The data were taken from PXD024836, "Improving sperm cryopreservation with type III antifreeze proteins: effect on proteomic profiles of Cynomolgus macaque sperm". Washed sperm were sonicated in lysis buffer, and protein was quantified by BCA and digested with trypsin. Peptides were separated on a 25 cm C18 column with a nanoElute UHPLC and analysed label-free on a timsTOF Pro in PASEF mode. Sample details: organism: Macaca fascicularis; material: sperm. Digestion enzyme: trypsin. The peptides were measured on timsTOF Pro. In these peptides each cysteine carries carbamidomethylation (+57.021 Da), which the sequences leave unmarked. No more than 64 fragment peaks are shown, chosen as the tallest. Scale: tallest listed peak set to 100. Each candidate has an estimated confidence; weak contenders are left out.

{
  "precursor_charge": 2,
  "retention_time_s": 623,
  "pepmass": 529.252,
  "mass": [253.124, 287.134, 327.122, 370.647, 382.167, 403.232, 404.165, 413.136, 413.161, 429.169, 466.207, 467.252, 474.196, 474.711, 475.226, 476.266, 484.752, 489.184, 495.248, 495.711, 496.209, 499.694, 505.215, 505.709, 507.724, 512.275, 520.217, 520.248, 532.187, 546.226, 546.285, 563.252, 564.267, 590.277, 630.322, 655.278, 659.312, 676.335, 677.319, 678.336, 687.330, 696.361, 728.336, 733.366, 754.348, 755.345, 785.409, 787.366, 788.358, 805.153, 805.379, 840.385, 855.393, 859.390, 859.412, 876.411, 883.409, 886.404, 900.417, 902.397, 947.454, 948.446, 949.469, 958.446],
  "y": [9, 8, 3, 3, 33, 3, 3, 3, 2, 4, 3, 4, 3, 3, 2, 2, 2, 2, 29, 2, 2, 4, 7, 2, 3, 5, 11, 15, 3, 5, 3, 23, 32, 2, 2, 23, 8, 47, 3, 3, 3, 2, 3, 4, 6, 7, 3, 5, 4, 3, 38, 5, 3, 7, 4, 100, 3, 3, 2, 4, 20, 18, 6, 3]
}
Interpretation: unidentified
Measured neutral mass: 1056.489 Da